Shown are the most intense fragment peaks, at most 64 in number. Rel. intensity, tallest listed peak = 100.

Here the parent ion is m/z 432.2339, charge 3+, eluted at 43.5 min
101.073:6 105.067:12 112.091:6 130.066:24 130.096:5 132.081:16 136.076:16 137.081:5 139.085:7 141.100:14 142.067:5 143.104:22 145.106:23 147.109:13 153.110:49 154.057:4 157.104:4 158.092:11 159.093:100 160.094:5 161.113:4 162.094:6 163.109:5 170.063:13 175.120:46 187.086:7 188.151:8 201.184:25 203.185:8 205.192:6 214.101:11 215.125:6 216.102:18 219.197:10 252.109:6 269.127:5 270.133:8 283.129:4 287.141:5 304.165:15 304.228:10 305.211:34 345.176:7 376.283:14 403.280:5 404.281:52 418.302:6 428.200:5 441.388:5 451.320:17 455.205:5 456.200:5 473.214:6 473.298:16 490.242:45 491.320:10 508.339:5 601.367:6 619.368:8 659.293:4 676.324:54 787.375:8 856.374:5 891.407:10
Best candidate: [iTRAQ8plex]-VSQWWER 99%
Molecular formula: C53[13C]7H87N16[15N]O15 | Theoretical neutral mass: 1293.6773 Da | Error: +2.0 ppm | Intensity explained: 46% | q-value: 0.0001 | Protein: Very-long-chain (3R)-3-hydroxyacyl-CoA dehydratase 3 (HACD3, Q9P035) | Protein positions: 86-92 | Taxon: Homo sapiens | Precursor neutral mass: 1293.680 Da
Ions assigned:
- 175.120: y1
- 304.165: y2
- 490.242: y3
- 676.324: y4
- 891.407: y6
- 404.281: b1
- 491.320: b2
- 619.368: b3
- 158.092: y1-NH3
- 287.141: y2-NH3
- 473.214: y3-NH3
- 659.293: y4-NH3
- 473.298: b2-H2O
- 601.367: b3-H2O
- 376.283: a1
- 101.073: imm(Q)
- 159.093: imm(W)
- 160.094: imm(W) M+1

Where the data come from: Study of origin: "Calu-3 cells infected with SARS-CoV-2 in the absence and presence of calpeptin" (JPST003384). The sample was sourced from Homo sapiens. The sample: strain: Calu-3; material: cells. The digest was prepared with trypsin. MS used: TripleTOF 5600.